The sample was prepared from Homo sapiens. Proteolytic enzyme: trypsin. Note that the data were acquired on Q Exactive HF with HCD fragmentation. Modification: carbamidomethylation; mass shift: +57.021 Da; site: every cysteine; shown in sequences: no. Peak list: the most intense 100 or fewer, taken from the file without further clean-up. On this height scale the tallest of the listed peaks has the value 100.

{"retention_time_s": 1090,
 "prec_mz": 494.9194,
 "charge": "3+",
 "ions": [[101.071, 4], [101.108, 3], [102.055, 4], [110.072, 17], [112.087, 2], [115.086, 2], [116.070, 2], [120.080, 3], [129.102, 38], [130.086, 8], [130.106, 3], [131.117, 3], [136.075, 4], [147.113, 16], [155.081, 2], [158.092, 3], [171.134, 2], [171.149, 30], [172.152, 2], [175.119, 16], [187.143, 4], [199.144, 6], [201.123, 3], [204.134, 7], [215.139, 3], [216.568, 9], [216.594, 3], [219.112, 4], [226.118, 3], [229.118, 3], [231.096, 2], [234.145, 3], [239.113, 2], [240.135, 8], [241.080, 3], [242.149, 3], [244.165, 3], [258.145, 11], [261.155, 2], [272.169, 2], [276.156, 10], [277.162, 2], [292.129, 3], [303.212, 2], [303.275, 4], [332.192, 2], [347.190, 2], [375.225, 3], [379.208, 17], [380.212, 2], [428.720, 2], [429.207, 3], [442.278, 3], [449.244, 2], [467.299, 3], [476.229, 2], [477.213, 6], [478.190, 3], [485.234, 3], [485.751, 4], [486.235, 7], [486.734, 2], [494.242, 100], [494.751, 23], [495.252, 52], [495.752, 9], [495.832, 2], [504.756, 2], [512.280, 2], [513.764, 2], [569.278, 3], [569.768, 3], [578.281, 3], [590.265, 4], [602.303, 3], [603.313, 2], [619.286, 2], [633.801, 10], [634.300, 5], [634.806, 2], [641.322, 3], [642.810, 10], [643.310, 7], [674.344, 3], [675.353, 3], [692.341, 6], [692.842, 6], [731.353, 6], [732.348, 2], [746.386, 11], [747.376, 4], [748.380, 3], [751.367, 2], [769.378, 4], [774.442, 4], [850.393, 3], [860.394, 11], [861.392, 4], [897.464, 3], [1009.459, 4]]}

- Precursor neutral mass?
  1481.736 Da [(m/z − 1.00728) × 3].

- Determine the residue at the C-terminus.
  K, lysine.

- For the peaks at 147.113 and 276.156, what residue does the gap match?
  gap=129.043; residue=glutamate (E); residue mass=129.043

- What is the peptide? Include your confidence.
  VVEEEKQEHVEK
Chance of being right: 0.99

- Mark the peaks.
  101.071,Imm-Q
101.108,Imm-K
102.055,Imm-E
110.072,Imm-H
129.102,y1-18
130.086,y1-17
130.106,y1-18+i
147.113,y1
171.149,a2
172.152,a2+i
199.144,b2
258.145,y2-18
276.156,y2
277.162,y2+i
375.225,y3
449.244,y7^2
486.235,b8^2
486.734,b8^2+i
504.756,y8-18^2
512.280,y4
513.764,y8^2
569.278,y9-18^2
569.768,y9-17^2
578.281,y9^2
633.801,y10-18^2
634.300,y10-18^2+i
634.806,y10-18^2+2i
641.322,y5
642.810,y10^2
643.310,y10^2+i
692.341,y11^2
692.842,y11^2+i
751.367,y6-18
769.378,y6
897.464,y7
Probable second peptide in the scan: KEECPAVR (2+, m/z 494.75): y1 175.119, y4 442.278, y5 602.303, y6 731.353, y7 860.394